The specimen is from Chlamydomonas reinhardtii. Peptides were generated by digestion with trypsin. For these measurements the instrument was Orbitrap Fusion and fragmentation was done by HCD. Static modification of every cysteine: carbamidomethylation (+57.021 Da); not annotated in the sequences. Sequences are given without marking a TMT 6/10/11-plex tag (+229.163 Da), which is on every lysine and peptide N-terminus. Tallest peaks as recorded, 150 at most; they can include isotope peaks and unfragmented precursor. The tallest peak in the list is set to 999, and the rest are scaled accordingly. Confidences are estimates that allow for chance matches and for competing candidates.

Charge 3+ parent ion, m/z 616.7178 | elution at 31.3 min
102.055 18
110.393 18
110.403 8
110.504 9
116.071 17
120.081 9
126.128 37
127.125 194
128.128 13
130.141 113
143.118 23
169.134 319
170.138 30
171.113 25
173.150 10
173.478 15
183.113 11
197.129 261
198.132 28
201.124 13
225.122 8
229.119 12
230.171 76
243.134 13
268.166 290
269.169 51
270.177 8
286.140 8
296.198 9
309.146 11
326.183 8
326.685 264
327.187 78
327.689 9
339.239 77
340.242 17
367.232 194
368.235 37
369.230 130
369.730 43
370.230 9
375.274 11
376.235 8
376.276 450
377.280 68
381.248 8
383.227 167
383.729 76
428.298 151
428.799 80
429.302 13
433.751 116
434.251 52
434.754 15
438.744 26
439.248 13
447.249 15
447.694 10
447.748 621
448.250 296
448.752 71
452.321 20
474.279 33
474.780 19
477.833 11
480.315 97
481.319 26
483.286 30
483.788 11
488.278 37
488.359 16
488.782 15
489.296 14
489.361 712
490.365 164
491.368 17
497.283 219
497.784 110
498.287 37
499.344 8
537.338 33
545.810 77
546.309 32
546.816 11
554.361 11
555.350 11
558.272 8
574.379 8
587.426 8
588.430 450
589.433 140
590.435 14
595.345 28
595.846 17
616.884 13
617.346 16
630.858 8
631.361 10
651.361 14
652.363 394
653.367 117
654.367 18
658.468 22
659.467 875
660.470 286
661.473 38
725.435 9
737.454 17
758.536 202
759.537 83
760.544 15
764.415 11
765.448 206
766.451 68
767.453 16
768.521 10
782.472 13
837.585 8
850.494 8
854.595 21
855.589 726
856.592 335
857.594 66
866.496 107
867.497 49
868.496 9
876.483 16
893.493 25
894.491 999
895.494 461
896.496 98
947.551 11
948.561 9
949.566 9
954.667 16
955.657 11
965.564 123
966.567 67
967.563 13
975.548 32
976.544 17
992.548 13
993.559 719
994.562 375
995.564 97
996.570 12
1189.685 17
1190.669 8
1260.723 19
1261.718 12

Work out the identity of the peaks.
| m/z | ion |
|---|---|
| 376.28 | y1 +K |
| 489.36 | y2 +L |
| 588.43 | y3 +V |
| 659.47 | y4 +A |
| 758.54 | y5 +V |
| 855.59 | y6 +P |
| 428.30 | y6++ |
| 477.83 | y7++ +V |
| 367.23 | b1 +H |
| 480.32 | b2 +L |
| 537.34 | b3 +G |
| 652.36 | b4 +D |
| 326.69 | b4++ |
| 765.45 | b5 +L |
| 383.23 | b5++ |
| 894.49 | b6 +E |
| 447.75 | b6++ |
| 993.56 | b7 +V |
| 497.28 | b7++ |
| 545.81 | b8++ +P |
| 1189.69 | b9 +V |
| 595.35 | b9++ |
| 1260.72 | b10 +A |
| 630.86 | b10++ |
| 876.48 | b6-H2O |
| 438.74 | b6-H2O++ |
| 975.55 | b7-H2O |
| 488.28 | b7-H2O++ |
| 339.24 | a1 |
| 452.32 | a2 |
| 737.45 | a5 |
| 866.50 | a6 |
| 965.56 | a7 |
| 143.12 | int. LG-CO |
| 169.13 | int. VP-CO |
| 171.11 | int. LG |
| 197.13 | int. VP |
| 201.12 | int. DL-CO |
| 225.12 | int. LE-H2O |
| 229.12 | int. DL |
| 243.13 | int. LE |
| 268.17 | int. PVA |
| 286.14 | int. LGD |
| 296.20 | int. VPV |
| 102.06 | immonium E |
| 230.17 | whole tag |
| 126.13 | tag reporter |
| 127.13 | tag reporter |
| 128.13 | tag reporter |
| 130.14 | tag reporter |
| 170.14 | int. VP-CO iso1 |
| 198.13 | int. VP iso1 |
| 269.17 | int. PVA iso1 |
| 327.19 | b4++ iso1 |
| 327.69 | b4++ iso2 |
| 340.24 | a1 iso1 |
| 368.24 | b1 iso1 |
| 377.28 | y1 iso1 |
| 383.73 | b5++ iso1 |
| 428.80 | y6++ iso1 |
| 429.30 | y6++ iso2 |
| 439.25 | b6-H2O++ iso1 |
| 448.25 | b6++ iso1 |
| 448.75 | b6++ iso2 |
| 481.32 | b2 iso1 |
| 488.78 | b7-H2O++ iso1 |
| 490.37 | y2 iso1 |
| 491.37 | y2 iso2 |
| 497.78 | b7++ iso1 |
| 498.29 | b7++ iso2 |
| 546.31 | b8++ iso1 |
| 546.82 | b8++ iso2 |
| 589.43 | y3 iso1 |
| 590.44 | y3 iso2 |
| 595.85 | b9++ iso1 |
| 631.36 | b10++ iso1 |
| 653.37 | b4 iso1 |
| 654.37 | b4 iso2 |
| 660.47 | y4 iso1 |
| 661.47 | y4 iso2 |
| 759.54 | y5 iso1 |
| 760.54 | y5 iso2 |
| 766.45 | b5 iso1 |
| 767.45 | b5 iso2 |
| 856.59 | y6 iso1 |
| 857.59 | y6 iso2 |
| 867.50 | a6 iso1 |
| 868.50 | a6 iso2 |
| 895.49 | b6 iso1 |
| 896.50 | b6 iso2 |
| 966.57 | a7 iso1 |
| 967.56 | a7 iso2 |
| 976.54 | b7-H2O iso1 |
| 994.56 | b7 iso1 |
| 995.56 | b7 iso2 |
| 996.57 | b7 iso3 |
| 1261.72 | b10 iso1 |

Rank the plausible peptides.
HLGDLEVPVAVLK, 99%

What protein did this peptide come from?
Ion transport domain-containing protein (CHLRE_10g434600v5, A0A2K3DA34), residues 1292 to 1304.

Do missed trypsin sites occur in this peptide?
It has none.

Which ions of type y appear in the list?
y1, y2, y3, y4, y5, y6 and y7.

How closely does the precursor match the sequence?
Calculation gives m/z 616.7168, hence an error of +1.6 ppm.